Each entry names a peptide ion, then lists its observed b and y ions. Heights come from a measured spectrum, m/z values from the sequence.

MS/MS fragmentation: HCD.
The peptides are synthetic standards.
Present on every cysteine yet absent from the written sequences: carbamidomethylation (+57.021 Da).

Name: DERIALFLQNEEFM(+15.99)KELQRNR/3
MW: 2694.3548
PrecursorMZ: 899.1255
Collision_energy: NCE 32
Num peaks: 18
175.1190 100 y1
245.0768 64 b2
287.1644 9 y4++
289.1619 37 y2
343.7065 49 y5++
401.1779 53 b3
408.2278 13 y6++
445.2630 8 y3
472.2752 24 y7++
479.7715 6 b8++
514.2620 21 b4
573.3216 16 y4
585.2991 36 b5
600.8222 9 b10++
665.3435 8 b11++
686.4056 11 y5
698.3832 72 b6
845.4516 97 b7

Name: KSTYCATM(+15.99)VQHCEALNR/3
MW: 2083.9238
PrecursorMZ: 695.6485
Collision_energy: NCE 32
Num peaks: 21
175.1190 34 y1
216.1343 30 b2
289.1619 7 y2
450.2112 55 y7++
473.2831 30 y4
563.7747 7 y9++
602.3256 32 y5
637.2924 6 y10++
687.8163 41 y11++
723.3348 34 y12++
762.3563 100 y6
803.3502 41 y13++
806.8313 8 b13++
884.8818 44 y14++
899.4152 99 y7
935.4056 51 y15++
959.3961 10 b8
978.9217 74 y16++
1027.4738 43 y8
1058.4645 18 b9
1186.5231 7 b10

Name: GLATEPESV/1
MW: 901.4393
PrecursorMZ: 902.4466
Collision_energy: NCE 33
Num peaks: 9
118.0863 4 y1
171.1128 15 b2
205.1183 10 y2
242.1499 12 b3
334.1609 7 y3
343.1976 8 b4
431.2137 100 y4
472.2402 3 b5
560.2562 2 y5

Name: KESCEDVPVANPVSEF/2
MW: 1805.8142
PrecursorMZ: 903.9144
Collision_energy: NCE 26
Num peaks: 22
166.0863 5 y1
295.1288 5 y2
382.1609 12 y3
473.2028 5 b8++
558.2555 6 b10++
578.2820 64 y5
615.2770 20 b11++
634.2501 4 b5
663.8033 20 b12++
692.3250 10 y6
713.3376 10 b13++
749.2770 11 b6
756.8536 7 b14++
763.3621 5 y7
821.3749 7 b15++
848.3455 100 b7
945.3982 3 b8
959.4833 57 y9
1044.4667 23 b9
1115.5038 24 b10
1229.5466 50 b11
1425.6678 8 b13

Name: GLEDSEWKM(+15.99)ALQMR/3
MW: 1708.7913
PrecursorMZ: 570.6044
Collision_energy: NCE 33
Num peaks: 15
171.1128 66 b2
175.1190 55 y1
300.1554 11 b3
306.1594 15 y2
434.2180 39 y3
447.2384 19 y7++
540.2781 28 y8++
547.3021 30 y4
618.3392 48 y5
648.3154 45 y10++
705.8289 33 y11++
765.3746 54 y6
770.3502 100 y12++
893.4695 26 y7
1079.5488 14 y8

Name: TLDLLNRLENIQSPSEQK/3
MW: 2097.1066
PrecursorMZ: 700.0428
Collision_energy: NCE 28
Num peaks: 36
147.1128 2 y1
215.1390 23 b2
275.1714 4 y2
294.6530 3 y5++
330.1660 22 b3
338.1690 1 y6++
402.1983 1 y7++
404.2140 1 y3
413.7427 2 b7++
443.2500 6 b4
458.7404 1 y8++
470.2847 1 b8++
491.2460 2 y4
534.8060 2 b9++
556.3341 2 b5
588.2988 18 y5
591.8275 8 b10++
648.3695 4 b11++
675.3308 26 y6
712.3988 1 b12++
714.8757 2 y12++
755.9149 1 b13++
771.8972 19 y13++
803.3893 17 y7
826.4781 3 b7
828.4392 26 y14++
884.9813 18 y15++
916.4734 4 y8
939.5622 3 b8
942.4947 100 y16++
999.0367 2 y17++
1030.5164 5 y9
1068.6047 6 b9
1159.5590 2 y10
1182.6477 10 b10
1295.7318 3 b11

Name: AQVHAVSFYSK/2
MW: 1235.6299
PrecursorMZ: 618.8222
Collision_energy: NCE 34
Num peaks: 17
147.1128 75 y1
200.1030 100 b2
234.1448 51 y2
299.1714 15 b3
397.2082 18 y3
436.2303 21 b4
469.7402 52 y8++
507.2674 28 b5
519.2744 25 y9++
544.2766 13 y4
606.3358 27 b6
631.3086 28 y5
693.3679 15 b7
730.3770 38 y6
801.4141 48 y7
938.4730 47 y8
1037.5415 16 y9

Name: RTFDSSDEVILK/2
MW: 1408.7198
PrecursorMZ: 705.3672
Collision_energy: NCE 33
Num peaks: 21
147.1128 34 y1
258.1561 1 b2
260.1969 43 y2
373.2809 12 y3
405.1748 3 b7++
405.2245 1 b3
469.6961 10 b8++
472.3493 4 y4
519.2303 4 b9++
520.2514 22 b4
575.7724 1 b10++
601.3920 4 y5
607.2834 3 b5
694.3155 5 b6
809.3424 40 b7
890.4829 5 y8
938.3850 100 b8
1037.4534 94 b9
1150.5375 55 b10
1253.6260 1 y11
1263.6216 17 b11

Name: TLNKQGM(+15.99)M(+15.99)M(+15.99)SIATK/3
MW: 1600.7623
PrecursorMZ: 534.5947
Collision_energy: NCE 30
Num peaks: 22
147.1128 9 y1
215.1390 27 b2
248.1605 12 y2
319.1976 15 y3
407.1959 3 y7++
432.2816 3 y4
480.7136 2 y8++
509.2243 2 y9++
519.3137 8 y5
573.2536 3 y10++
585.3355 2 b5
585.7512 1 b10++
637.3011 16 y11++
642.2933 2 b11++
666.3491 4 y6
677.8118 2 b12++
694.3226 100 y12++
750.8646 9 y13++
813.3845 4 y7
960.4199 1 y8
1017.4413 8 y9
1145.4999 6 y10

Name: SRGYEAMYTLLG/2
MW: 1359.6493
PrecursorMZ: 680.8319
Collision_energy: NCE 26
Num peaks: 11
189.1234 36 y2
302.2074 6 y3
403.2551 3 y4
479.7080 13 b8++
530.2318 42 b9++
586.7739 4 b10++
664.3049 6 b6
795.3454 27 b7
958.4088 28 b8
1059.4564 54 b9
1172.5405 100 b10

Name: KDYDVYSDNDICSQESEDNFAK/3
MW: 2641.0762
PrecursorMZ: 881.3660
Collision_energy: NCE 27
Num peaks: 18
147.1128 38 y1
218.1499 28 y2
479.2613 20 y4
522.2195 18 b4
594.2882 37 y5
608.2437 35 b10++
621.2878 69 b5
657.7670 19 y11++
723.3308 28 y6
784.3512 57 b6
810.3629 100 y7
871.3832 18 b7
939.4054 88 y8
1067.4640 27 y9
1154.4960 73 y10
1215.4800 100 b10
1314.5266 91 y11
1328.5641 51 b11

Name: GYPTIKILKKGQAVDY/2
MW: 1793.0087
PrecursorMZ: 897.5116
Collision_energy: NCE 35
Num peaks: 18
182.0812 25 y1
221.0921 35 b2
297.1081 54 y2
318.1448 22 b3
419.1925 58 b4
532.2766 31 b5
631.8770 16 y11++
688.4190 25 y12++
749.4612 22 b14++
773.4556 48 b7
780.3887 97 y7
787.4692 100 y14++
806.9747 29 b15++
908.4836 78 y8
1021.5677 82 y9
1134.6517 92 y10
1262.7467 83 y11
1375.8308 33 y12

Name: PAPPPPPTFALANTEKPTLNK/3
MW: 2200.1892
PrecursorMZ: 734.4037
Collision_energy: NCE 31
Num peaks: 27
131.0815 7 y2++
147.1128 26 y1
169.0972 54 b2
261.1557 22 y2
266.1499 19 b3
350.7213 5 y6++
363.2027 10 b4
460.2554 9 b5
465.7664 7 y8++
522.7878 14 y9++
558.3064 13 y10++
572.3402 52 y5
614.8484 9 y11++
650.3670 9 y12++
700.4352 16 y6
755.4086 11 b8
822.9514 17 y15++
829.4778 17 y7
871.4778 49 y16++
902.4771 18 b9
920.0042 100 y17++
968.5306 76 y18++
973.5142 17 b10
1017.0569 17 y19++
1044.5684 22 y9
1115.6055 19 y10
1228.6896 8 y11